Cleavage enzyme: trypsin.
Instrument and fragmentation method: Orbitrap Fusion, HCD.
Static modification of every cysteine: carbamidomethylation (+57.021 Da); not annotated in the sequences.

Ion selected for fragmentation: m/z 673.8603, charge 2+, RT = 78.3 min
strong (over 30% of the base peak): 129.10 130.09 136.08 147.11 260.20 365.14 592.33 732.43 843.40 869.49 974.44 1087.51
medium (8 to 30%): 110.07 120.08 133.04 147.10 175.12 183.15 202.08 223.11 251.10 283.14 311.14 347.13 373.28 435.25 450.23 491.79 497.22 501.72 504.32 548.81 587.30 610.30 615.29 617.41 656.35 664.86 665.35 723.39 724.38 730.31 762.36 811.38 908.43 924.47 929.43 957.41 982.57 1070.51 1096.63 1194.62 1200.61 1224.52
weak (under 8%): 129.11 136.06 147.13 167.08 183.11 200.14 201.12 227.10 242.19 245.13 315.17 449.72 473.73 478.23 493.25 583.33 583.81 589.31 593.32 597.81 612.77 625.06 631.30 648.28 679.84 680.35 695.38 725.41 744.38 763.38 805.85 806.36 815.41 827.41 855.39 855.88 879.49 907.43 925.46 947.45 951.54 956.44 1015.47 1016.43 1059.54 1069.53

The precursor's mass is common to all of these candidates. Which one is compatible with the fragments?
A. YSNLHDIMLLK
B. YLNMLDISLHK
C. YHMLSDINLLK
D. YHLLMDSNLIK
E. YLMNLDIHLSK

Answer: A
b and y ions that find a matching peak: 22 for A, 3 for B, 7 for C, 7 for D and 3 for E.

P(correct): 99%
Peak assignments: 110.07 -> H immonium; 129.10 -> y1-H2O; 130.09 -> y1-NH3; 136.08 -> Y immonium; 147.11 -> y1; 202.08 -> internal SN; 223.11 -> a2; 242.19 -> y2-H2O; 245.13 -> internal IM; 251.10 -> b2; 260.20 -> y2; 315.17 -> internal SNL; 347.13 -> b3-H2O; 365.14 -> b3; 373.28 -> y3; 435.25 -> y7++; 450.23 -> a4; 478.23 -> b4; 491.79 -> y8++; 504.32 -> y4; 548.81 -> y9++; 583.33 -> y10-H2O++; 583.81 -> y10-NH3++; 587.30 -> a5; 592.33 -> y10++; 615.29 -> b5; 617.41 -> y5; 664.86 -> precursor-H2O++; 665.35 -> precursor-NH3++; 730.31 -> b6; 732.43 -> y6; 843.40 -> b7; 869.49 -> y7; 956.44 -> b8-H2O; 957.41 -> b8-NH3; 974.44 -> b8; 982.57 -> y8; 1059.54 -> a9; 1069.53 -> b9-H2O; 1070.51 -> b9-NH3; 1087.51 -> b9; 1096.63 -> y9; 1200.61 -> b10